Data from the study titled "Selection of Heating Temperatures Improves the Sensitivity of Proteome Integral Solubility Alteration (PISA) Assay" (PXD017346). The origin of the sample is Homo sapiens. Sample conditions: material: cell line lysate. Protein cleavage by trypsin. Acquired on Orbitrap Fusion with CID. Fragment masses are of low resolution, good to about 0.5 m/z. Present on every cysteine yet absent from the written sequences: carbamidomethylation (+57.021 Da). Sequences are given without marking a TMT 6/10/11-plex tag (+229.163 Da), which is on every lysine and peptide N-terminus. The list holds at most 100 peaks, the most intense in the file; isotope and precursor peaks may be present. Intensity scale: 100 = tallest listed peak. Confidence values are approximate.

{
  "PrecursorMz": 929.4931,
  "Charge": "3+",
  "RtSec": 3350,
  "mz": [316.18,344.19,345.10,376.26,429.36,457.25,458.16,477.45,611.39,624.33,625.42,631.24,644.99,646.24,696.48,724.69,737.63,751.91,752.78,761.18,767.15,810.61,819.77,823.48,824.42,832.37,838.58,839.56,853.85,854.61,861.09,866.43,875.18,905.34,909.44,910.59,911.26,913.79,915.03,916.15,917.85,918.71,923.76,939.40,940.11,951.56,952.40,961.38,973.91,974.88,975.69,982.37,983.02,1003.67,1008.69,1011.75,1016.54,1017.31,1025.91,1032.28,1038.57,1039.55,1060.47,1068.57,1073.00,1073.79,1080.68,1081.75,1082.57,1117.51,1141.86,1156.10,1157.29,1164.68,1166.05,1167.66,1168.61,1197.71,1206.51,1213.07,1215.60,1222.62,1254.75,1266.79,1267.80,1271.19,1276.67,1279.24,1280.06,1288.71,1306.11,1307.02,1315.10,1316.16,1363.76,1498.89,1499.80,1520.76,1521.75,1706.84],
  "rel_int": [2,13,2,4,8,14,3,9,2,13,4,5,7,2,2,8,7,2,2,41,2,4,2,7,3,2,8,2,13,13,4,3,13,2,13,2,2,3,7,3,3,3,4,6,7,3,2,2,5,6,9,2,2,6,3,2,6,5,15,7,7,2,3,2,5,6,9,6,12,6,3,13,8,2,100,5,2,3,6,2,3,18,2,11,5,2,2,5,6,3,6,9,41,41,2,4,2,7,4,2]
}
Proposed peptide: unassigned